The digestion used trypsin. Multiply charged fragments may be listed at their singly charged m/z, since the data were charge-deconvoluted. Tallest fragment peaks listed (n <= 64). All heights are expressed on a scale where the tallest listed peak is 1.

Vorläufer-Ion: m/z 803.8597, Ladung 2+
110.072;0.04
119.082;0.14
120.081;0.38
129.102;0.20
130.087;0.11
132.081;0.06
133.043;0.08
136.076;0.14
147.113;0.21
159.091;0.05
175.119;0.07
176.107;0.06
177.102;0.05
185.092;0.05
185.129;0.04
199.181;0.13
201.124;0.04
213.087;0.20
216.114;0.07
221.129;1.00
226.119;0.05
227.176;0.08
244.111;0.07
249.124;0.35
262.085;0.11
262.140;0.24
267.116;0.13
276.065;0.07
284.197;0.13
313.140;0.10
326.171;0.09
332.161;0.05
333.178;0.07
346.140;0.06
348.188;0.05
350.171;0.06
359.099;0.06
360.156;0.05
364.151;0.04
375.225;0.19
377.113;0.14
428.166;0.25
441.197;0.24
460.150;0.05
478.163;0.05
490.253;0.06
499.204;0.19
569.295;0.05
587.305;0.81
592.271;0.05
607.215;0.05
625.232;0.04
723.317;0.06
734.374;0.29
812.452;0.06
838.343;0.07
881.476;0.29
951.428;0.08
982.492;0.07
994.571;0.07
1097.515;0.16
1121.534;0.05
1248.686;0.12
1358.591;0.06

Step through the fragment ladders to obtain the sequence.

The precursor is at m/z 803.8597, its charge is 2+, and its neutral mass is 1605.705 Da.

Start at 19.018 (water plus a proton) and follow the y series from the C-terminus:
y1 147.113: +128.095 = K
y2 262.140: +115.027 = D
y3 375.225: +113.085 = L/I
y4 490.253: +115.028 = D
y5 587.305: +97.052 = P
y6 734.374: +147.069 = F
y8 982.492: +248.118 = a gap, perhaps F + T
y9 1097.515: +115.023 = D
y11 1358.591: +261.076 = a gap, perhaps C(+57.02) + T, or M(+15.99) + N
Last y ion to MH+: 248.12 = a gap, perhaps F + T

Take a proton (1.007) as the start and read the b series from the N-terminus:
b2 249.124: +248.117 = a gap, perhaps F + T
b3 350.171: +101.047 = T
b5 625.232: +275.061 = a gap, perhaps C(+57.02) + D

Given the precursor mass, the b ion at 350.171 and the y ion at 1097.515 break bonds that are 160.03 apart: C(+57.02)

From these steps alone: [gap 248.117]TC[Carbamidomethyl]D[gap 248.118]FPDLDK. Each L may be isoleucine.

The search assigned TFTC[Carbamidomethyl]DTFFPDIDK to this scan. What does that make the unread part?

Gap 248.117 -> TF (248.116)
Gap 248.118 -> TF (248.116)
Total: 1605.702 Da calculated, 1605.705 Da from the precursor.

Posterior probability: 99%
Interpreted peaks:
120.081: Imm-F
129.102: y1-H2O
130.087: y1-NH3
133.043: Imm-C(cam)
147.113: y1
185.092: internal PD-CO
213.087: internal PD
221.129: a2
249.124: b2
262.085: internal TC[Carbamidomethyl]
262.140: y2
276.065: internal C[Carbamidomethyl]D
326.171: internal PDI
332.161: b3-H2O
346.140: internal DTF-H2O
350.171: b3
360.156: internal FPD
364.151: internal DTF
375.225: y3
377.113: internal TC[Carbamidomethyl]D
441.197: internal PDID
478.163: internal TC[Carbamidomethyl]DT
490.253: y4
569.295: y5-H2O
587.305: y5
607.215: b5-H2O
625.232: b5
734.374: y6
982.492: y8
1097.515: y9
1358.591: y11